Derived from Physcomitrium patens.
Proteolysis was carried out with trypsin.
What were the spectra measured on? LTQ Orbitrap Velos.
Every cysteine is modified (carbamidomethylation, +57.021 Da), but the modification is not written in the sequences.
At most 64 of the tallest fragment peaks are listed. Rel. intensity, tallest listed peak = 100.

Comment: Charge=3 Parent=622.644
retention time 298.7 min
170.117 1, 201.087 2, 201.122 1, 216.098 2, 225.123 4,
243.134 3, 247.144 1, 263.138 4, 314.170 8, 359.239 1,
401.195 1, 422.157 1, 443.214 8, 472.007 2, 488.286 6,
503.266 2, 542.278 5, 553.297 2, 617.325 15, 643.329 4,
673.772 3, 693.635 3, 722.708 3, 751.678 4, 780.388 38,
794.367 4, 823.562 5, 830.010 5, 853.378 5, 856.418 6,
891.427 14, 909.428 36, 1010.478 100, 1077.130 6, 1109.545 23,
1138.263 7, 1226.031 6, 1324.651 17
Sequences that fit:
1. [+42.0106]-SIAEVTNVTEYEELAR [99%]
Mods: acetylation on the N-terminus
Elemental formula: C80H128N20O31
Monoisotopic mass: 1864.9054 Da
Explained intensity: 76%
Labelled peaks: y8 1010.478 | y6 780.388 | y7 909.428 | y9 1109.545 | y5 617.325 | y7-H2O 891.427 | b4 443.214 | b3 314.170 | y4 488.286 | b5 542.278 | b2-H2O 225.123 | b6 643.329 | b2 243.134 | int(AE) 201.087 | int(TN) 216.098 | y3 359.239 | int(VT) 201.122 | int(EYE) 422.157